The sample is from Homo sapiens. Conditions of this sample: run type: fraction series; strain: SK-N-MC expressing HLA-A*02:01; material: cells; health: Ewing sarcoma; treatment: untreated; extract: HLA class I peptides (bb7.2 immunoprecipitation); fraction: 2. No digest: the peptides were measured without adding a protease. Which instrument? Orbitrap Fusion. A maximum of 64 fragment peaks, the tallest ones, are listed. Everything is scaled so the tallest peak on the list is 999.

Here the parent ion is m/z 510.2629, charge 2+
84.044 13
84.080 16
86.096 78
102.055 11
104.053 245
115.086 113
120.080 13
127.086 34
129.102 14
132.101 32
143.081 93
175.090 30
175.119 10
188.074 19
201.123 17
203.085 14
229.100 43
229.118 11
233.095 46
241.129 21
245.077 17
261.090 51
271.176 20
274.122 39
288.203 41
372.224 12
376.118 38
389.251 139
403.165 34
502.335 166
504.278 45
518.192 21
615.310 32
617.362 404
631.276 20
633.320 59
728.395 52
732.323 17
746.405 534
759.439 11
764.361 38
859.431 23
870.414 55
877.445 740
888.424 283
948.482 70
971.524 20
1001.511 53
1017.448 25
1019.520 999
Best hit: AAMEDLTRL
Match confidence: 99%
Modifications: none
Explained intensity: 91%
Backbone bonds with an ion: 8 of 8
Neutral mass: 1018.511 Da
Order taken from the database: none
Assignments:
84.044 E-H2O immonium
86.096 L/I immonium
102.055 E immonium
104.053 M immonium
115.086 a2
132.101 y1
143.081 b2
175.090 internal AM-CO
201.123 internal DL-CO
203.085 internal AM
229.118 internal DL
233.095 internal ME-CO
245.077 internal ED
261.090 internal ME
271.176 y2-NH3
274.122 b3
288.203 y2
372.224 y3-NH3
376.118 internal MED
389.251 y3
403.165 b4
502.335 y4
518.192 b5
617.362 y5
631.276 b6
728.395 y6-H2O
732.323 b7
746.405 y6
859.431 y7-H2O
870.414 b8-H2O
877.445 y7
888.424 b8
948.482 y8
1019.520 precursor